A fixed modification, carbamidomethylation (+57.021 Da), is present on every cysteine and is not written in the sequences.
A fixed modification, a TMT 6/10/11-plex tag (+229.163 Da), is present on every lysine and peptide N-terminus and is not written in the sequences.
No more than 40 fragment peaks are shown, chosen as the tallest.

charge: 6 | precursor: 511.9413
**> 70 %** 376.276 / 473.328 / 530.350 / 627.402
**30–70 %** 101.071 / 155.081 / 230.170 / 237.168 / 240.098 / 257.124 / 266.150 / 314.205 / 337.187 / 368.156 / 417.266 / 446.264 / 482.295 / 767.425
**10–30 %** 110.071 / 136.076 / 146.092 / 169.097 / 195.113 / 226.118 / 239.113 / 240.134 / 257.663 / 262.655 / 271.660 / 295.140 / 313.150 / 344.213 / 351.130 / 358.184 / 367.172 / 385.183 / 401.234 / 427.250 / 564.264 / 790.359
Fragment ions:
y1 +K: 376.276
y2 +P: 473.328
y2 2+: 237.168
y3 +G: 530.350
y4 +P: 627.402
y4 2+: 314.205
y8 2+: 482.295
b2 +GG: 344.213
b6: 767.425
b3-H2O: 427.250
a3: 417.266
PG internal: 155.081
PA internal: 169.097
PP internal: 195.113
PQ internal: 226.118
PAA internal: 240.134
QQ internal: 257.124
PPA internal: 266.150
PGAS internal: 313.150
PPAA internal: 337.187
QQQ internal: 385.183
immonium Q: 101.071
whole tag: 230.170
Plausible peptides:
  GGTPPQQQQQQQQQPGASPPAAPGPK - 90%
Mass error: -0.2 ppm
Intensity explained: 71%
Protein match: Glutaminase kidney isoform, mitochondrial (Gls, P13264)
Location: 86-111
Observed mass: 3065.604 Da
Residues whose order the peaks leave open: G1-G2, T3-Q6, Q7-S18, P19-A22

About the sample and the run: Sample source (organism): Rattus norvegicus. Sample details: strain: INS-1E; material: cell lysate; medium: Krebs-Ringer bicarbonate HEPES buffer; extract: TiO2 phosphopeptide-enriched; multiplexed conditions: high glucose 16.7 mM and low glucose 2.5 mM at 5, 30 and 60 min. The digest was prepared with trypsin. MS used: LTQ Orbitrap Elite.